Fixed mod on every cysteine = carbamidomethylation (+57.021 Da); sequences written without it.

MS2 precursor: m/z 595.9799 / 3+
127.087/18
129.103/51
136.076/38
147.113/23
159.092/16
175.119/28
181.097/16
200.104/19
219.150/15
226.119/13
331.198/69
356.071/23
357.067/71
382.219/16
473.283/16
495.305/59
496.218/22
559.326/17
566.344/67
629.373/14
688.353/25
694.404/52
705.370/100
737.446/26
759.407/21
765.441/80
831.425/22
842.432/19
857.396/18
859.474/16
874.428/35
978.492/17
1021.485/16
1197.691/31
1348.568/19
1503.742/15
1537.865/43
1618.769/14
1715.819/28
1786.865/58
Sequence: RGPAIAQAFDAEGK(carb)PSK
Certainty: very likely, 90%
Modified residues: carbamylation on K14
Formula: C77H124N24O25
Calculated monoisotopic mass: 1784.9169 Da
Backbone bonds with an ion: 11 of 16
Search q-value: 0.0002
Source protein: Glycine--tRNA ligase beta subunit (glyS, A0AB37VI91)
Residues: 73-89
Measured neutral mass: 1784.918 Da
Residues the ladder does not order: R1-A4, G13-K14, P15-S16
Marked peaks:
y1-H2O 129.103
y1 147.113
internal-GPA 226.119
y3 331.198
b4 382.219
b5 495.305
y5 559.326
b6 566.344
y6 688.353
b7 694.404
a8 737.446
y7 759.407
b8 765.441
y8-NH3 857.396
y8 874.428
y9 1021.485

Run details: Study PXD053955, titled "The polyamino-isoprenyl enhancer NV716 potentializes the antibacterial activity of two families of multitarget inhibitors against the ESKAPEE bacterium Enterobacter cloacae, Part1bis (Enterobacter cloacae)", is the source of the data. The sample was sourced from Enterobacter cloacae. Conditions of this sample: strain: ATCC 23355; material: cell lysate; extract: streptavidin enrichment of click-labelled proteins. The peptides come from proteins digested with trypsin. Acquired on Q Exactive Plus. Where isotope peaks gave a fragment's charge, it was converted to its singly charged m/z.